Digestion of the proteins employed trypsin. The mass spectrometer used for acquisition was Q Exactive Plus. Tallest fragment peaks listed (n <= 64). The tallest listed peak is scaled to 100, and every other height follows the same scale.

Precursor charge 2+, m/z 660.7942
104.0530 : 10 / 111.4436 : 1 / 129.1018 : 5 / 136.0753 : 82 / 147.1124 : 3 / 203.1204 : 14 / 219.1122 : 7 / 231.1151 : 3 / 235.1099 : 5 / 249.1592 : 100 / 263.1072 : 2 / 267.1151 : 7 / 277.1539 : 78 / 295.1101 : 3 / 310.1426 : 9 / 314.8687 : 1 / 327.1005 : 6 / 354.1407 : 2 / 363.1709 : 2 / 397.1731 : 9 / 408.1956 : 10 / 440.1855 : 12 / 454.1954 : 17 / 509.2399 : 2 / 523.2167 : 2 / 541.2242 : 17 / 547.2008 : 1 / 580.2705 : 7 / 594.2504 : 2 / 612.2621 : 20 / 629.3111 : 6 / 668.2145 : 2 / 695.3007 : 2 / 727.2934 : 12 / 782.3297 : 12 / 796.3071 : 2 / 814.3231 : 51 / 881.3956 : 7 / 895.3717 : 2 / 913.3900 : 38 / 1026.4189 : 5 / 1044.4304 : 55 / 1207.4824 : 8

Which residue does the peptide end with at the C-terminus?
K = lysine.

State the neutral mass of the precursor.
1319.574 Da [(m/z − 1.00728) × 2].

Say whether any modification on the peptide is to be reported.
Yes, this peptide has dioxidation on M11.

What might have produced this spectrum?
LYMVSDASGSM(diox)K
Conf.: 90%

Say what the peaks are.
  147.1124 y1 +K
  310.1426 y2 +M(diox)
  397.1731 y3 +S
  454.1954 y4 +G
  541.2242 y5 +S
  612.2621 y6 +A
  727.2934 y7 +D
  814.3231 y8 +S
  913.3900 y9 +V
  1044.4304 y10 +M
  277.1539 b2 +LY
  408.1956 b3 +M
  129.1018 y1-H2O
  523.2167 y5-H2O
  594.2504 y6-H2O
  796.3071 y8-H2O
  895.3717 y9-H2O
  1026.4189 y10-H2O
  249.1592 a2
  203.1204 internal-MV-CO
  231.1151 internal-MV
  267.1151 internal-YM-CO
  295.1101 internal-YM
  104.0530 imm. M
  136.0753 imm. Y

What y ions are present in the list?
y1, y2, y3, y4, y5, y6, y7, y8, y9 and y10.

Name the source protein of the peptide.
Scinderin (Scin, Q60604), residues 251 to 262.